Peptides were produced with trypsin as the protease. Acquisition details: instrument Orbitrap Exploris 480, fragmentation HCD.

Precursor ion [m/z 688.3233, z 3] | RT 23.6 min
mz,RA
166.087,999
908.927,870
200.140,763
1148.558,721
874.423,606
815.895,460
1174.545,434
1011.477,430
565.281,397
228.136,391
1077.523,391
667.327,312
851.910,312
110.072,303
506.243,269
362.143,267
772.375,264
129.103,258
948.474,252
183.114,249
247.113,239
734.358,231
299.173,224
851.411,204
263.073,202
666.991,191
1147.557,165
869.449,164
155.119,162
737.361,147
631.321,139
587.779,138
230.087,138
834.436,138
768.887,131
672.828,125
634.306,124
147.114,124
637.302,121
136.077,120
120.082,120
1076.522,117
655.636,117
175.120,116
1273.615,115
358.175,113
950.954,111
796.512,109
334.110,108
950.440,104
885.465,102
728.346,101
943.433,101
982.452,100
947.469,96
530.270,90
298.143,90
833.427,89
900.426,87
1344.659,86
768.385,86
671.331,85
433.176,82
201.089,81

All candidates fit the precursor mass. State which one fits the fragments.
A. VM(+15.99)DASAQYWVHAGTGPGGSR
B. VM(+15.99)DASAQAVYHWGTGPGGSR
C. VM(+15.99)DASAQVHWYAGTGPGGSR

VM(+15.99)DASAQAVYHWGTGPGGSR, option B. Match counts for b and y ions: 13 for A, 20 for B and 13 for C.

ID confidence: confident
Interpreted peaks: y18++ at 908.927 | y9 at 874.423 | y16++ at 815.895 | y11 at 1174.545 | y10 at 1011.477 | p-CH4SO+++ isotope at 667.327 | y17++ isotope at 851.910 | imm. H at 110.072 | y10++ at 506.243 | b3 at 362.143 | y15++ at 772.375 | b2-CH4SO at 183.114 | b2 at 247.113 | y17++ at 851.411 | p-CH4SO+++ at 666.991 | y7 at 631.321 | y11++ at 587.779 | y13++ at 672.828 | y12++ at 637.302 | imm. Y at 136.077 | y1 at 175.120 | y12 at 1273.615 | internal ASAQ at 358.175 | internal M(+15.99)DA at 334.110 | y19-CH4SO++ at 950.440 | y14-NH3++ at 728.346 | y19++ at 982.452 | y6 at 530.270 | b3-CH4SO at 298.143 | y18-NH3++ at 900.426 | y13 at 1344.659 | b4 at 433.176
Probably co-isolated: NLAENVSEEELK (2+, m/z 687.85): y1 at 147.114 | b2 at 228.136 | b3 at 299.173 | y6 at 734.358 | y7 at 833.427 | y8 at 947.469 | y9 at 1076.522 | y10 at 1147.557